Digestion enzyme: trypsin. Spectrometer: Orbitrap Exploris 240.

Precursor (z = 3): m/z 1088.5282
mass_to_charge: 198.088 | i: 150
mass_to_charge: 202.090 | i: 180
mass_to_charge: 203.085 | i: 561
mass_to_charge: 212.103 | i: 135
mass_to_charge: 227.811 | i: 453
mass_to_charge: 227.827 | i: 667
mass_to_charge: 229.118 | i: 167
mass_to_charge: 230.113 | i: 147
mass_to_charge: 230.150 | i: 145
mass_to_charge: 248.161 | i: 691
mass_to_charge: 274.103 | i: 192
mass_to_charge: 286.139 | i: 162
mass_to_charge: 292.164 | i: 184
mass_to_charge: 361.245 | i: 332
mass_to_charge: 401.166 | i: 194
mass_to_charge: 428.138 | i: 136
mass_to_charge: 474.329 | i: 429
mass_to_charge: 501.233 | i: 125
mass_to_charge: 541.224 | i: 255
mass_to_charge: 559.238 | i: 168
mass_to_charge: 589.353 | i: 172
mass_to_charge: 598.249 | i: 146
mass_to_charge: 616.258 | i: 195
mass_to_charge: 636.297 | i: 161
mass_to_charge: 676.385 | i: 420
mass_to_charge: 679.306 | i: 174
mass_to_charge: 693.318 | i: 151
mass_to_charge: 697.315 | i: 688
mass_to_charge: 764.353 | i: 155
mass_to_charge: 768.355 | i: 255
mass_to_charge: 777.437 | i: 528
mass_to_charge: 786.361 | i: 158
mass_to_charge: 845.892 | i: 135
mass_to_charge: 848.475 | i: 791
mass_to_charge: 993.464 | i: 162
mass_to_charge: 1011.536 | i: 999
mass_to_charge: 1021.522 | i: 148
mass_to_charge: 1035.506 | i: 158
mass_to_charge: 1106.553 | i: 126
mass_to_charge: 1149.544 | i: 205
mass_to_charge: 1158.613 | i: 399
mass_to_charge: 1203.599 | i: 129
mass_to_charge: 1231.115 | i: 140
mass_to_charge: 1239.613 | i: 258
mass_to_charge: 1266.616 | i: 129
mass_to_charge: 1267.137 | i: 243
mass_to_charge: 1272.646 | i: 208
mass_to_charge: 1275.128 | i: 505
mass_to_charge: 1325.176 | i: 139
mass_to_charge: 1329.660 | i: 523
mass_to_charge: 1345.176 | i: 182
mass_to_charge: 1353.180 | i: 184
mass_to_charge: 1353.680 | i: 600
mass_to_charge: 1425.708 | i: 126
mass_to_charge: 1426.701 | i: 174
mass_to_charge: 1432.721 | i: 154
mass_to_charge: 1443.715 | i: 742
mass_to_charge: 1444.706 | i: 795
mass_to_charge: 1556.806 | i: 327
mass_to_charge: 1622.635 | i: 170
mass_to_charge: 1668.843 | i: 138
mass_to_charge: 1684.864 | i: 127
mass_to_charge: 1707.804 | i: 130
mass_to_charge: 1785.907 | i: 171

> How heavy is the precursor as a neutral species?
3262.563 Da. Working: subtract the proton mass 1.00728 from the m/z, then multiply by 3.

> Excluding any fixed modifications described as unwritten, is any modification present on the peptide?
No modifications to list.

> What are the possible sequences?
* GDLDGTGVAGSEYKQTQINGNFYATSDLITK, confident, 99%

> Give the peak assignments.
212.103	internal QT-18
229.118	internal DL
230.113	internal QT
230.150	y2-18
248.161	y2
274.103	internal DGT
286.139	b3
292.164	internal YK
361.245	y3
401.166	b4
474.329	y4
541.224	b6-18
559.238	b6
589.353	y5
598.249	b7-18
616.258	b7
676.385	y6
697.315	b8-18
768.355	b9-18
777.437	y7
786.361	b9
845.892	b17-17^2
848.475	y8
1011.536	y9
1021.522	y18^2
1158.613	y10
1231.115	y22-17^2
1239.613	y22^2
1266.616	y23-17^2
1272.646	y11
1275.128	y23^2
1329.660	y12
1353.180	y25^2
1425.708	y13-18
1426.701	y13-17
1443.715	y13
1556.806	y14
1684.864	y15
1707.804	b17
1785.907	y16

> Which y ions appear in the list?
y2, y3, y4, y5, y6, y7, y8, y9, y10, y11, y12, y13, y14, y15, y16, y18, y22, y23 and y25.

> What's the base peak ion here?
Ion: y9. m/z: 1011.536. Corresponds to the last 9 residues (YATSDLITK), charge 1+.

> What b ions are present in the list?
b3, b4, b6, b7, b9 and b17.